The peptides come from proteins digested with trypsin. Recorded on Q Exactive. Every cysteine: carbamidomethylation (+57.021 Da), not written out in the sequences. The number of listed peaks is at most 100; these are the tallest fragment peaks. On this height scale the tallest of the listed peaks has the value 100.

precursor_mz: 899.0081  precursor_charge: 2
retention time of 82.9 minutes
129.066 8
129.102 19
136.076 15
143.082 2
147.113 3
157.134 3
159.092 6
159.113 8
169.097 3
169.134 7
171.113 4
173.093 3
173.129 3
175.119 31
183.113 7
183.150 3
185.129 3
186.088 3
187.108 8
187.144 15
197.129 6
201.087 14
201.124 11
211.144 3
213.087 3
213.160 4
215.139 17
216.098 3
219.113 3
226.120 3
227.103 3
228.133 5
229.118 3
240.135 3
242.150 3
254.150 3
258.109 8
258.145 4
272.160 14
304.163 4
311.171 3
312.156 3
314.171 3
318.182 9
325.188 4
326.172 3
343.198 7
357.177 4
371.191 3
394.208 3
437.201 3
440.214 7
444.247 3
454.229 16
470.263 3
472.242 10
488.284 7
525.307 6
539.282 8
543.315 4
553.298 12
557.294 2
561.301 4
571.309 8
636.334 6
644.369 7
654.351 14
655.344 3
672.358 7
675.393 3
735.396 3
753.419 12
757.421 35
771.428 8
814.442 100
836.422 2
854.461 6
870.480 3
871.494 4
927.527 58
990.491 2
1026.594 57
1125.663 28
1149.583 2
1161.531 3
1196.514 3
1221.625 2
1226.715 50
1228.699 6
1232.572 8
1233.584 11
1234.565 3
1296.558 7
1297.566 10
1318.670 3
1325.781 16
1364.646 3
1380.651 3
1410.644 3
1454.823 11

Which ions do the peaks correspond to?
- 175.119: y1 +R
- 304.163: y2 +E
- 561.301: y5 +GTV
- 757.421: y7 +PV
- 814.442: y8 +G
- 927.527: y9 +L
- 1026.594: y10 +V
- 1125.663: y11 +V
- 1226.715: y12 +T
- 1325.781: y13 +V
- 1454.823: y14 +E
- 215.139: b2 +TL
- 272.160: b3 +G
- 343.198: b4 +A
- 472.242: b5 +E
- 571.309: b6 +V
- 672.358: b7 +T
- 771.428: b8 +V
- 197.129: b2-H2O
- 254.150: b3-H2O
- 325.188: b4-H2O
- 454.229: b5-H2O
- 553.298: b6-H2O
- 654.351: b7-H2O
- 753.419: b8-H2O
- 187.144: a2
- 444.247: a5
- 543.315: a6
- 129.066: GA internal
- 171.113: LG internal
- 173.093: AE-CO internal
- 173.129: VT-CO internal
- 183.113: VT-H2O internal
- 201.087: AE internal
- 201.124: VT internal
- 213.160: VL internal
- 229.118: EV internal
- 240.135: VGT-H2O internal
- 242.150: LGA internal
- 258.109: GAE internal
- 258.145: VGT internal
- 311.171: GPVG internal
- 357.177: GAEV internal
- 371.191: LGAE internal

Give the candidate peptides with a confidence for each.
* TLGAEVTVVLGPVGTVER - 0.99

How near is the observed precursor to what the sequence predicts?
Error -1.5 ppm vs. calculated m/z 899.0095.

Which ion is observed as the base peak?
m/z 814.442 is identified as y8, representing the last 8 residues (GPVGTVER), charge 1+.